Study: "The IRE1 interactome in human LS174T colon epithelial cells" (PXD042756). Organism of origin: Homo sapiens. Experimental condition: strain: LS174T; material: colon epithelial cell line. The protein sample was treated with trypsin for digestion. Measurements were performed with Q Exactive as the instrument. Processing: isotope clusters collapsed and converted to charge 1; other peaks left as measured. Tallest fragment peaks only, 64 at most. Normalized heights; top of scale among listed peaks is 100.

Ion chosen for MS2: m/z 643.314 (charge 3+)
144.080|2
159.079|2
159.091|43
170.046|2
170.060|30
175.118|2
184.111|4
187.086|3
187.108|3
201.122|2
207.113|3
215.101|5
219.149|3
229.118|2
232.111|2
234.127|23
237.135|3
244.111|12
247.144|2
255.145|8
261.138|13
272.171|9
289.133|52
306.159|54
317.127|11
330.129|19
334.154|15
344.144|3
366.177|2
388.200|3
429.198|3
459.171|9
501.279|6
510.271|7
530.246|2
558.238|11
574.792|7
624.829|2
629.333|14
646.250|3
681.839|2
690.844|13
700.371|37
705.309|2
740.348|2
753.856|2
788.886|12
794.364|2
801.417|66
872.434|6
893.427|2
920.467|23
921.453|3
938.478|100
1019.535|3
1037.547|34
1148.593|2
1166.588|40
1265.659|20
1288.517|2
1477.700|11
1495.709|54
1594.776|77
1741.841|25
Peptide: WFVDDVEVHTAQTQPR
How sure: 99%
Calculated mass: 1926.9224 Da
Intensity explained: 79%
Bonds covered: 14 of 15
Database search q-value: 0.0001
Termini: one end was not made by the enzyme
Peak assignments:
144.080|2 = ?
159.079|2 = ?
159.091|43 = immonium W
170.046|2 = ?
170.060|30 = ?
175.118|2 = y1+
184.111|4 = ?
187.086|3 = ?
187.108|3 = int(VD-CO)
201.122|2 = int(VE-CO)
207.113|3 = ?
215.101|5 = int(VD)
219.149|3 = int(FV-CO)
229.118|2 = int(VE)
232.111|2 = ?
234.127|23 = ?
237.135|3 = int(VH)
244.111|12 = ?
247.144|2 = int(FV)
255.145|8 = y2-NH3+
261.138|13 = ?
272.171|9 = y2+
289.133|52 = ?
306.159|54 = a2+
317.127|11 = ?
330.129|19 = int(VDD)
334.154|15 = b2+
344.144|3 = int(DVE)
366.177|2 = int(EVH)
388.200|3 = ?
429.198|3 = int(VDDV)
459.171|9 = int(DDVE)
501.279|6 = y4+
510.271|7 = y9-H2O++
530.246|2 = ?
558.238|11 = ?
574.792|7 = y10-H2O++
624.829|2 = ?
629.333|14 = y5+
646.250|3 = ?
681.839|2 = y12-H2O++
690.844|13 = y12++
700.371|37 = y6+
705.309|2 = ?
740.348|2 = ?
753.856|2 = ?
788.886|12 = y14-H2O++
794.364|2 = ?
801.417|66 = y7+
872.434|6 = ?
893.427|2 = ?
920.467|23 = y8-H2O+
921.453|3 = y8-NH3+
938.478|100 = y8+
1019.535|3 = y9-H2O+
1037.547|34 = y9+
1148.593|2 = ?
1166.588|40 = y10+
1265.659|20 = y11+
1288.517|2 = ?
1477.700|11 = y13-H2O+
1495.709|54 = y13+
1594.776|77 = y14+
1741.841|25 = y15+